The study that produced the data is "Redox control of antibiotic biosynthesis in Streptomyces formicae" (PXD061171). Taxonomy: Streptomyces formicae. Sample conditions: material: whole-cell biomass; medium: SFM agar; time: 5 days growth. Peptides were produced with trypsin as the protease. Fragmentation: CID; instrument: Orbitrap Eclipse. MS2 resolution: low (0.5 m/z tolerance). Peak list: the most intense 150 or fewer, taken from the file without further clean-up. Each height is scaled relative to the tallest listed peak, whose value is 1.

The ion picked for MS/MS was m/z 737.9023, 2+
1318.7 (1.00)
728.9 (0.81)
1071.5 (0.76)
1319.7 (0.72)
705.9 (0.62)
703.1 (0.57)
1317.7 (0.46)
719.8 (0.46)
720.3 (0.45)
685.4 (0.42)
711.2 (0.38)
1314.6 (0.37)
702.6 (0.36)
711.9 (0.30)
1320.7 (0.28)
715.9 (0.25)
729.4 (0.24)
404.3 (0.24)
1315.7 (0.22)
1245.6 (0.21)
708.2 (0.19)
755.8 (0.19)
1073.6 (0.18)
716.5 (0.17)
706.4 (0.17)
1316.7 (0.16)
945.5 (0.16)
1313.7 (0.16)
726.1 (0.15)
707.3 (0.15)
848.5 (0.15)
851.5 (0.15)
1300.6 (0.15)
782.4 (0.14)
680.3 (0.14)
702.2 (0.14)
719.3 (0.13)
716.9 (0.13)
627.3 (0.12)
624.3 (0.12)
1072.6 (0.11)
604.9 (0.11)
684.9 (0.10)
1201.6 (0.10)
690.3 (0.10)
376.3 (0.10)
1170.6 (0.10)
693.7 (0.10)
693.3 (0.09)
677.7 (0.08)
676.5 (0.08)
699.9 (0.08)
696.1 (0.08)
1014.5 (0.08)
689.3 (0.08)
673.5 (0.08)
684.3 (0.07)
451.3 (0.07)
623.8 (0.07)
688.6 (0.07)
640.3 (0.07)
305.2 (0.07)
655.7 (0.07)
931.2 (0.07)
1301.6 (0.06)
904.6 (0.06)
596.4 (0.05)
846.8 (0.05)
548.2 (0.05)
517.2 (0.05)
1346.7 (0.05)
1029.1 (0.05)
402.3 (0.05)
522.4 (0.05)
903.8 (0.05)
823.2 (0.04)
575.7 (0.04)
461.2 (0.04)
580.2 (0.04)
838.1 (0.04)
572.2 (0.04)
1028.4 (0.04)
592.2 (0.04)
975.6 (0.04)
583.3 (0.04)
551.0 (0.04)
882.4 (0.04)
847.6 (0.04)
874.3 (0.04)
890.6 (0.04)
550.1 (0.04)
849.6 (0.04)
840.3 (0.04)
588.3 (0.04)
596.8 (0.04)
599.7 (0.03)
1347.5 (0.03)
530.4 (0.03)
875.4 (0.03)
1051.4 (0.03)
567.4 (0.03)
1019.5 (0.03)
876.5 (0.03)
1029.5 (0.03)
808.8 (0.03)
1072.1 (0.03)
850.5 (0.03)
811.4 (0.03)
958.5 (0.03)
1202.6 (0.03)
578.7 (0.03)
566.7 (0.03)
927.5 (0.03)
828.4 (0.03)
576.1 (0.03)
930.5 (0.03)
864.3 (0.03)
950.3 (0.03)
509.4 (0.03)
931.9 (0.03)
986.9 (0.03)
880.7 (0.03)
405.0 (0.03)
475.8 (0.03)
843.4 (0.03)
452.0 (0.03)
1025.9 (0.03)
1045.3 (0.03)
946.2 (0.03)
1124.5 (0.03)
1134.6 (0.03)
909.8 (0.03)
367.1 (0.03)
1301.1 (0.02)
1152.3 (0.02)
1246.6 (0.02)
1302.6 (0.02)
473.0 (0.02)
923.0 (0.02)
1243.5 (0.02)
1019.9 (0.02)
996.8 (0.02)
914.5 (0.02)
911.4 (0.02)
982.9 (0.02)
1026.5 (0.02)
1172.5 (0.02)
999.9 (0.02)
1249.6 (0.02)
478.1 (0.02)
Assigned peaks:
* 376.3 = a1
* 402.3 = y3
* 404.3 = b1
* 461.2 = b2
* 530.4 = y4
* 596.4 = a3
* 624.3 = b3
* 693.3 = y5 or b4-H2O
* 711.2 = b4
* 728.9 = p-H2O++
* 782.4 = b5
* 851.5 = y7
* 927.5 = b6-H2O
* 945.5 = b6
* 1014.5 = y8
* 1071.5 = y9
* 1073.6 = b7
* 1201.6 = b8
* 1202.6 = b8 iso1
* 1300.6 = b9
Leading candidate: [TMTpro]-VGYSAYQQVR - very strong
PTMs: a TMTpro tag on the N-terminus; Formula: C60[13C]7H104N16[15N]2O19; Theoretical neutral mass: 1473.7901 Da; Precursor mass error: -0.0 ppm; Bond coverage: 9 of 9; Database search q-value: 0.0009; Taxon: Streptomyces formicae; Measured neutral mass: 1473.790 Da